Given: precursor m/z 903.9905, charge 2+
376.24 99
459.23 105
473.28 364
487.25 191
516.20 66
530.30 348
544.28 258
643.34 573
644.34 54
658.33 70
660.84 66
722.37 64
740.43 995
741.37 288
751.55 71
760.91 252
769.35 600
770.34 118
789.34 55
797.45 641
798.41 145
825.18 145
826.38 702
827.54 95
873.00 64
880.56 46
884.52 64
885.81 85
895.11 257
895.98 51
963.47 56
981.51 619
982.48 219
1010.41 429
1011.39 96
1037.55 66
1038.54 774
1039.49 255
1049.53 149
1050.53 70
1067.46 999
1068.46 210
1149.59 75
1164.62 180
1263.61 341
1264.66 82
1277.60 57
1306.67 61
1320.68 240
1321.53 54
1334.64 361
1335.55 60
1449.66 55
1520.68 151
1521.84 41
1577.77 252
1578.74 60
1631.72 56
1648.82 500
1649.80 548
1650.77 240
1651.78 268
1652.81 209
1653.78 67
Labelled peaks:
376.24,y_1
459.23,a_3
473.28,y_2
487.25,b_3
516.20,a_4
530.30,y_3
544.28,b_4
643.34,y_4
644.34,y_4 iso1
660.84,y_12++
722.37,y_5-H2O
740.43,y_5
760.91,y_14++
769.35,b_6
770.34,b_6 iso1
797.45,y_6
798.41,y_6 iso1
826.38,b_7
827.54,b_7 iso1
884.52,y_7
895.11,p-H2O++
963.47,y_8-H2O
981.51,y_8
982.48,y_8 iso1
1010.41,b_9
1011.39,b_9 iso1
1038.54,y_9
1039.49,y_9 iso1
1049.53,b_10-H2O
1067.46,b_10
1068.46,b_10 iso1
1149.59,y_10-NH3
1164.62,b_11
1263.61,y_11
1264.66,y_11 iso1
1277.60,b_12
1306.67,a_13
1320.68,y_12
1321.53,y_12 iso1
1334.64,b_13
1335.55,b_13 iso1
1520.68,y_14
1521.84,y_14 iso1
Proposed peptide: [TMT6plex]-GP[Oxidation]SGPQGPSGPP[Oxidation]GPK[TMT6plex]
Estimated confidence: 75%
Not ruled out: other - 25%
Precursor neutral mass: 1805.966 Da

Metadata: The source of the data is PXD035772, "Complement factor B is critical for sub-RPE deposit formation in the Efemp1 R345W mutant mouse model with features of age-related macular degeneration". Species of origin: Mus musculus. Digestion protease: trypsin. Setup: Orbitrap Fusion Lumos, CID. Fragment masses are of low resolution, good to about 0.5 m/z.